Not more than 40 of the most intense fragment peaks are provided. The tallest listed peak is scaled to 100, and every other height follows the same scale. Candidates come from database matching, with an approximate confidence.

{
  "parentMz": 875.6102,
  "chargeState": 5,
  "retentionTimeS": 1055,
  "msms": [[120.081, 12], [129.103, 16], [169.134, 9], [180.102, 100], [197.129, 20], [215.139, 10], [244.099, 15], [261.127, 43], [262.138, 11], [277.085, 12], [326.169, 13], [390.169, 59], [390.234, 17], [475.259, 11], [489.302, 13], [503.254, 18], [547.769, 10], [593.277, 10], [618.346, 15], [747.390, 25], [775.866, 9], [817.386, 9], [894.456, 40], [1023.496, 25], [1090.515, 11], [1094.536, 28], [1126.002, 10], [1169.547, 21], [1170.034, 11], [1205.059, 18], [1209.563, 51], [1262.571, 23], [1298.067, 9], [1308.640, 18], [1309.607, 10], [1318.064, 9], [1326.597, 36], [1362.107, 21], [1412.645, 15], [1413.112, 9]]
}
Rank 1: LM(ox)EIAQQQHAQQQTAGADASANNAKDDDVVDAEFEEVKDK [99%]
Calculated monoisotopic mass: 4372.9990 Da; Precursor mass error: +3.6 ppm; Intensity explained: 79%; Protein: Chaperone protein DnaK (dnaK, P0A6Z0); Protein positions: 598-637
Marked peaks: 262.138 y(2) +DK, 390.234 y(3) +K, 489.302 y(4) +V, 618.346 y(5) +E, 747.390 y(6) +E, 894.456 y(7) +F, 1023.496 y(8) +E, 1094.536 y(9) +A, 547.769 y(9)^2+, 1209.563 y(10) +D, 1308.640 y(11) +V, 1090.515 y(19)^2+, 1126.002 y(20)^2+ +A, 1169.547 y(21)^2+ +S, 1205.059 y(22)^2+ +A, 1262.571 y(23)^2+ +D, 1298.067 y(24)^2+ +A, 1326.597 y(25)^2+ +G, 1362.107 y(26)^2+ +A, 1412.645 y(27)^2+ +T, 261.127 b(2) +LM(ox), 390.169 b(3) +E, 503.254 b(4) +I, 775.866 b(13)^2+, 129.103 y(1)-18, 1318.064 y(25)-17^2+, 197.129 b(2)-64, 326.169 b(3)-64, 817.386 b(14)-18^2+, 475.259 a(4), 277.085 int. M(ox)E, 120.081 imm. F

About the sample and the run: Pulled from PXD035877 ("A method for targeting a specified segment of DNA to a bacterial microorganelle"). Organism: Escherichia coli. Conditions of this sample: strain: JW0336 (Keio collection, lacI deletion); material: affinity-purified Pdu microcompartments; treatment: L-arabinose induction; dose: 0.4% L-arabinose; time: 1 h induction; medium: M9 minimal medium with 0.2% glucose; extract: SDS-PAGE gel band tryptic digest; method: nanoLC C18, solariX XR FT-ICR, HCD MS/MS. Peptides were produced with trypsin as the protease. Frag. method: HCD.